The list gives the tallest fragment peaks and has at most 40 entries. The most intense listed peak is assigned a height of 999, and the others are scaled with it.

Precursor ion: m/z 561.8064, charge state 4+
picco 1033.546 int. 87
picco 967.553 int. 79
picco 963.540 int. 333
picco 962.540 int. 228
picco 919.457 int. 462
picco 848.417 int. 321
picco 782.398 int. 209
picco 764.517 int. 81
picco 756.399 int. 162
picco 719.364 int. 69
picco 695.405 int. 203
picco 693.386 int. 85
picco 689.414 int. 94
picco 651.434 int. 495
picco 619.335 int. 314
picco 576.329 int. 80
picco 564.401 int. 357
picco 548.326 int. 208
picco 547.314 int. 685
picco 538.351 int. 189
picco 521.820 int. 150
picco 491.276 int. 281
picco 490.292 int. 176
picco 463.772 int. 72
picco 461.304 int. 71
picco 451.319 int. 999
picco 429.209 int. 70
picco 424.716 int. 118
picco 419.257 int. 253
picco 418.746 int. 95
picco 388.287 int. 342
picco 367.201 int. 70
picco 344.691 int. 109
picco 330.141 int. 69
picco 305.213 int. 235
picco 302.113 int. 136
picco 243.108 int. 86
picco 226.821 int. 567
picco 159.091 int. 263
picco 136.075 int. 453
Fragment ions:
y1: 451.319
y2: 564.401
y6++: 521.820
b1: 419.257
b2: 490.292
b3: 619.335
b4: 782.398
y5-NH3++: 463.772
imm Y: 136.075
imm W: 159.091
cleaved tag: 305.213
Possible peptides:
  [TMTpro]-NAEYYAWVQNHLK[TMTpro]	99%
PTMs: a TMTpro tag on the N-terminus and a TMTpro tag on K13 | Precursor mass error: -0.9 ppm | Bonds covered: 7 of 12 | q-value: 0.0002

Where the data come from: The proteins were cleaved with trypsin. The spectra were recorded on Orbitrap Fusion Lumos.